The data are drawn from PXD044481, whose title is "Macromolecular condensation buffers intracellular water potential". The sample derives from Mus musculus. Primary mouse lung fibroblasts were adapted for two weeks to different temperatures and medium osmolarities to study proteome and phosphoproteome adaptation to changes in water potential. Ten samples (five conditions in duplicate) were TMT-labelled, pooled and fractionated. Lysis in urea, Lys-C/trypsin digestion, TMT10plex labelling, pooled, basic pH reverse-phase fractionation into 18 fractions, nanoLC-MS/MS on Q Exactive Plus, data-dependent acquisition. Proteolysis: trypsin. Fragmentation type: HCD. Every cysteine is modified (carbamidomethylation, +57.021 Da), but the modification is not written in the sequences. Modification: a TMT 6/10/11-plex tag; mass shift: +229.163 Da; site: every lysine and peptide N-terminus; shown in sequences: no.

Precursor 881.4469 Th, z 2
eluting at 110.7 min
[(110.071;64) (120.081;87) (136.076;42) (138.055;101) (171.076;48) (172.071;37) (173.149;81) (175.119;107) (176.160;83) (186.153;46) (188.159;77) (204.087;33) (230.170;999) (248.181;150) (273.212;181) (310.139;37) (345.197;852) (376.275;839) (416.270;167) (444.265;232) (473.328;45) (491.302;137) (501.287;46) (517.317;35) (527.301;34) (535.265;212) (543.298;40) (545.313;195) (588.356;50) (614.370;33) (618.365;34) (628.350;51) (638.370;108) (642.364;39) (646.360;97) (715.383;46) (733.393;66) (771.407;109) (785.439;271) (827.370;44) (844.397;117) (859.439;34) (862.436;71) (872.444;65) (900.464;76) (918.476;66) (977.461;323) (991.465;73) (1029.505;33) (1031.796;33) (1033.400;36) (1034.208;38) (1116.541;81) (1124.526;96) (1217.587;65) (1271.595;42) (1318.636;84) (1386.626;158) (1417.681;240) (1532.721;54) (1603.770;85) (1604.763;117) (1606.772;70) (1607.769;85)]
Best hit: DVTTSEDFFDK
ID confidence: 99%
Protein match: Vacuolar protein sorting-associated protein 33A (Vps33a, Q9D2N9); Taxon: Mus musculus; Precursor neutral mass: 1760.879 Da
Interpreted peaks: 120.081 = Imm-F, 230.170 = whole tag, 345.197 = b1, 376.275 = y1, 416.270 = a2, 444.265 = b2, 491.302 = y2, 517.317 = a3, 527.301 = b3-H2O, 545.313 = b3, 618.365 = a4, 628.350 = b4-H2O, 638.370 = y3, 646.360 = b4, 715.383 = b5-H2O, 733.393 = b5, 785.439 = y4, 862.436 = b6, 872.444 = prec-H2O^2, 900.464 = y5, 977.461 = b7, 1029.505 = y6, 1116.541 = y7, 1124.526 = b8, 1217.587 = y8, 1271.595 = b9, 1318.636 = y9, 1386.626 = b10